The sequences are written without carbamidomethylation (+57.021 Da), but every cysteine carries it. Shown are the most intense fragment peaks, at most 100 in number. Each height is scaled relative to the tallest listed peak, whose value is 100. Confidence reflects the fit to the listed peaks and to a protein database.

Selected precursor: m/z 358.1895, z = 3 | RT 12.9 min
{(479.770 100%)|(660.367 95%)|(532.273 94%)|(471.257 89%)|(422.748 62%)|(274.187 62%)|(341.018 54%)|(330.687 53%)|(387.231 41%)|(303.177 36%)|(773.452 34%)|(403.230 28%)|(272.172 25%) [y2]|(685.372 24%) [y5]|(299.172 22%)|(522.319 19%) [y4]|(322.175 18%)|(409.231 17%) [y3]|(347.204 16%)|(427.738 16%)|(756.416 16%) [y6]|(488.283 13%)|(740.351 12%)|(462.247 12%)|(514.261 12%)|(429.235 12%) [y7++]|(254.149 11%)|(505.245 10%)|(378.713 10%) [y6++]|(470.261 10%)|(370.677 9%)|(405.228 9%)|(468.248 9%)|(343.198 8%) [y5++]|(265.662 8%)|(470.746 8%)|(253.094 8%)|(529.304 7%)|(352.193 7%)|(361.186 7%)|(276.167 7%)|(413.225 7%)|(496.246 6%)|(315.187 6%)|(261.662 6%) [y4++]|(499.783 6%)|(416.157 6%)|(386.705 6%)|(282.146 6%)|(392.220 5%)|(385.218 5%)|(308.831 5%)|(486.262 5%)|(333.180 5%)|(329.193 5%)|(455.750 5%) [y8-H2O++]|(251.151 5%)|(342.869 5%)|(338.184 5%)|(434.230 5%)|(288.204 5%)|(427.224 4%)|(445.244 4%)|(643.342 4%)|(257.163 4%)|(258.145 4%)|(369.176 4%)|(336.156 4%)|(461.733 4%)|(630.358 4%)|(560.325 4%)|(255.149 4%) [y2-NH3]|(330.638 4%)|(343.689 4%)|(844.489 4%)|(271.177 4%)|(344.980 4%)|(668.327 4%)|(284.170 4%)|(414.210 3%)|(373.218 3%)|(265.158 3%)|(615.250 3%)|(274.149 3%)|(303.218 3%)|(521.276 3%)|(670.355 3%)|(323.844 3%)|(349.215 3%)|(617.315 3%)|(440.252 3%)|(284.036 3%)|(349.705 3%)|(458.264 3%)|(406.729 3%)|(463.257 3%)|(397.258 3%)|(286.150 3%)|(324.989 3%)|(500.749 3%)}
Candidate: GSATAYLHPR
Posterior probability: 0.90
Modifications: none
Chemical formula: C47H73N15O14
Monoisotopic mass: 1071.5461 Da
Precursor mass error: +0.5 ppm
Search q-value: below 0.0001
Protein: DUF3108 domain-containing protein (MXAN_2637, Q1D917)
Location: 115-124
Protein's organism: Myxococcus xanthus
Measured neutral mass: 1071.547 Da
Probable co-eluting peptide: LNALKEEVR (3+), giving y2 274.187, b3 299.172, y3 403.230, y4 532.273, y5 660.367, y6 773.452, y7 844.489

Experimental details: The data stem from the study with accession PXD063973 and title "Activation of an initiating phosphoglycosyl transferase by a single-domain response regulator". Sample species: Myxococcus xanthus DK 1622. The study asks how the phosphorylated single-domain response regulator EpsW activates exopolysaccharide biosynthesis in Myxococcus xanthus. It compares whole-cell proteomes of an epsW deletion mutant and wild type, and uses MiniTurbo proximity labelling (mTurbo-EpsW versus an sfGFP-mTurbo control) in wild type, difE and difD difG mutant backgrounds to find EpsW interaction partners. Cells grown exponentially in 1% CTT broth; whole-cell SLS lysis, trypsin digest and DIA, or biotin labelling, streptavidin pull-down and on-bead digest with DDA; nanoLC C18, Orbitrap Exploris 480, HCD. Sample conditions: strain: DK1622 background; material: cells. Protease for the digest: trypsin. Acquisition details: instrument Orbitrap Exploris 480, fragmentation HCD.